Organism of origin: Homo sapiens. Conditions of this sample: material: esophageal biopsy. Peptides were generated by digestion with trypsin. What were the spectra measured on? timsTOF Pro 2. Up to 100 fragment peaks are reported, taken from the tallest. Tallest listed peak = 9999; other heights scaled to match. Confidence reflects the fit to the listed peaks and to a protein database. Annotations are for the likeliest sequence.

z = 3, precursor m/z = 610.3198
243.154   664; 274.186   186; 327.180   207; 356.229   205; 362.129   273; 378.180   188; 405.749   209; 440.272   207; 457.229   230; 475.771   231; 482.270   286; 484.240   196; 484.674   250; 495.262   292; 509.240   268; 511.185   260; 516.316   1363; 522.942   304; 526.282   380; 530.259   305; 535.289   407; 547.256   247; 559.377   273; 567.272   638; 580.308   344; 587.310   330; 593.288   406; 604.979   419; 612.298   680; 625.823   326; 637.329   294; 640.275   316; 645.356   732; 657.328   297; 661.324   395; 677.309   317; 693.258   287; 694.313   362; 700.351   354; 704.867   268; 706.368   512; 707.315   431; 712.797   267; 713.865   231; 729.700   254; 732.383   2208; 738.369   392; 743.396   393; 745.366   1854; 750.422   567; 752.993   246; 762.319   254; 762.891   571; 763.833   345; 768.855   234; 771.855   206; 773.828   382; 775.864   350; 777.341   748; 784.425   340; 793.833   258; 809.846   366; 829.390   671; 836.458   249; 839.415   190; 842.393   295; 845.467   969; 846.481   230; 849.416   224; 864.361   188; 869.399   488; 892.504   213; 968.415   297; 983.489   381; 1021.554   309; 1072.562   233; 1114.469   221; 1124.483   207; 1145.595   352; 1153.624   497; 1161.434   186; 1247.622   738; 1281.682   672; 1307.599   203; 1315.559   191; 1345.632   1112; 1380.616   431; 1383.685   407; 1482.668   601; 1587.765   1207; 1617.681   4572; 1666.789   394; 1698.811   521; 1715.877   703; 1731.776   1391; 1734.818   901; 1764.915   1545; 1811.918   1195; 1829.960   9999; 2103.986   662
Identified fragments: y6 732.38, y4 516.32, y13 1587.77, y11 1345.63, y7 845.47, y5 645.36, y14 1715.88, b6 750.42, b11^2+ 657.33, b12-H2O^2+ 704.87, b12^2+ 713.87, b3 356.23, b8-NH3^2+ 484.24, y2 274.19
Best candidate: LKNKHESM[Oxidation]ISELEVR
Estimated confidence: 0.99
Mods: oxidation on M8
Elemental formula: C77H133N23O26S
Bond coverage: 11 of 14
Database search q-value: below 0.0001
Protein match: Myosin-11 (MYH11, P35749)
Position in protein: 1028-1042
Taxon: Homo sapiens
Order taken from the database: H5-E6, S7-M8, V14-R15